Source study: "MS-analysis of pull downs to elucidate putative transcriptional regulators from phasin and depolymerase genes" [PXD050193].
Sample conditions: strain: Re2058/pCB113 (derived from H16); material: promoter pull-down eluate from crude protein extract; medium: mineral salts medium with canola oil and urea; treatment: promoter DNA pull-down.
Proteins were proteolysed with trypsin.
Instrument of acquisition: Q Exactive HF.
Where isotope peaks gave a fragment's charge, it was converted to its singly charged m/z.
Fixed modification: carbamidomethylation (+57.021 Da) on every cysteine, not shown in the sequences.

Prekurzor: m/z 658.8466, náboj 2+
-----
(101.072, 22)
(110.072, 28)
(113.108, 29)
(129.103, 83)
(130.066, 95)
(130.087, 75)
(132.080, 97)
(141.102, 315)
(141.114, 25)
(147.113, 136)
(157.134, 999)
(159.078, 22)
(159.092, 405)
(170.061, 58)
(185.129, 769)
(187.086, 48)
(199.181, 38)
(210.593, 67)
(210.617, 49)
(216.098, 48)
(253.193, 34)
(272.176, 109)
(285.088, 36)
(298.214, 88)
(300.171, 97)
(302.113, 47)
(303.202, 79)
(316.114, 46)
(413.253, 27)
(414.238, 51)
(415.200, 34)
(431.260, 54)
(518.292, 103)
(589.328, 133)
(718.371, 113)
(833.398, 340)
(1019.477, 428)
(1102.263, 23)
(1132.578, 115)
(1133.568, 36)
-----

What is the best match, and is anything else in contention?
AIIWDEASQGVK, 99%

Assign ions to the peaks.
101.072 is imm(Q), 129.103 is y1-18, 130.087 is y1-17, 147.113 is y1, 157.134 is a2, 159.078 is internal-AS, 159.092 is imm(W), 185.129 is b2, 216.098 is internal-SQ, 272.176 is internal-IW-28, 298.214 is b3, 300.171 is internal-IW, 302.113 is internal-WD, 303.202 is y3, 316.114 is internal-DEA, 413.253 is y4-18, 414.238 is y4-17, 415.200 is internal-IWD, 431.260 is y4, 518.292 is y5, 589.328 is y6, 718.371 is y7, 833.398 is y8, 1019.477 is y9

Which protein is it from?
Elongation factor G (fusA, Q0K611), residues 190 to 201.

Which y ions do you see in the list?
y1, y3, y4, y5, y6, y7, y8 and y9.

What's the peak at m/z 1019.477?
At m/z 1019.477 the ion is y9, which denotes the last 9 residues (WDEASQGVK), charge 1+.

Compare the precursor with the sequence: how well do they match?
The theoretical value, m/z 658.8459, yields a relative error of +1.1 ppm.